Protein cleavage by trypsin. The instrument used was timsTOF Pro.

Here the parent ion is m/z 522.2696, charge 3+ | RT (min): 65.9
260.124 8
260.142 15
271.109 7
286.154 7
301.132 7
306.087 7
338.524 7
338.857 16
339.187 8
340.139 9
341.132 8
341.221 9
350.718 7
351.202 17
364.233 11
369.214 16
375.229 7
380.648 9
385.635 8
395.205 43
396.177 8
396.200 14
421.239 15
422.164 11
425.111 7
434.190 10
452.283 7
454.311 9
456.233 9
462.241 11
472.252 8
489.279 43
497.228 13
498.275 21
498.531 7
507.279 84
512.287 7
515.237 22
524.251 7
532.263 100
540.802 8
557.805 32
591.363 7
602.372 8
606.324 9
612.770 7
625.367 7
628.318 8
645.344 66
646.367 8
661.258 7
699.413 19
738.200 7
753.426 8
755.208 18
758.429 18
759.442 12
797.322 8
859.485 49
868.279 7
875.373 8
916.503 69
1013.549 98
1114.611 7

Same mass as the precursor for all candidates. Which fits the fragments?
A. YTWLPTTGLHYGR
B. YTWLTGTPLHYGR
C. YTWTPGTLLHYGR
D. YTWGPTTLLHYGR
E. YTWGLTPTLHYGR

Answer: C

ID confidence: 99%
Fragment matches:
| m/z | ion |
|---|---|
| 395.205 | y3 |
| 532.263 | y4 |
| 645.344 | y5 |
| 758.429 | y6 |
| 859.485 | y7 |
| 916.503 | y8 |
| 1013.549 | y9 |
| 507.279 | y9^2 |
| 1114.611 | y10 |
| 557.805 | y10^2 |
| 515.237 | y4-17 |
| 628.318 | y5-17 |
| 421.239 | y7-18^2 |
| 498.275 | y9-18^2 |
| 301.132 | internal HY |
| 364.233 | internal LLH |
| 369.214 | internal PGTL |